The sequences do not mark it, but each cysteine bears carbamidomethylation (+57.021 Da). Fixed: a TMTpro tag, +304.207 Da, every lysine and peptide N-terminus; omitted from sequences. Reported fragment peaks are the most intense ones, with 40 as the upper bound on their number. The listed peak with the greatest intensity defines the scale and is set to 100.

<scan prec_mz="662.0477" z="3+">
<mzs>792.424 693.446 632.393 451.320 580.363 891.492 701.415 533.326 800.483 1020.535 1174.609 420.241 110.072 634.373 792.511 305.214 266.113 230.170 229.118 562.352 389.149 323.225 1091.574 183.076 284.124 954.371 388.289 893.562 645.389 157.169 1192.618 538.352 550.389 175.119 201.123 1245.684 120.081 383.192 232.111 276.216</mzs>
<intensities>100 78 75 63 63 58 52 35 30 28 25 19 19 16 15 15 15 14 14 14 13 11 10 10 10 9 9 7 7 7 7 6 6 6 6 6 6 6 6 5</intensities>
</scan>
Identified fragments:
- y1, 451.320
- y2, 580.363
- y3, 693.446
- y4, 792.511
- y5, 893.562
- b1, 420.241
- b2, 533.326
- b3, 632.393
- b4, 792.424
- b5, 891.492
- b6, 1020.535
- b7, 1091.574
- b8, 1192.618
- y2-H2O, 562.352
- b8-H2O, 1174.609
- internal-TV, 201.123
- internal-VE, 229.118
- internal-CVE, 389.149
- cleaved tag, 305.214
Leading candidate: DLVCVEATVIEK
How sure: secure, 99%
Mods: only the fixed ones
Chemical formula: C75[13C]14H152N16[15N]4O27S
Calculated monoisotopic mass: 1983.1208 Da
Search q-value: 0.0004
Organism: Python bivittatus
Measured neutral mass: 1983.121 Da
Order taken from the database: none

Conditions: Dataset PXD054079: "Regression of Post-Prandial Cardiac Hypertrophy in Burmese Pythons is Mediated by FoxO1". The sample was prepared from Python bivittatus. The sample: material: heart ventricle tissue; mixed: pooled feeding timepoints (TMT multiplex). Digestion: trypsin. The peptides were measured on Q Exactive HF-X. Where isotope peaks gave a fragment's charge, it was converted to its singly charged m/z.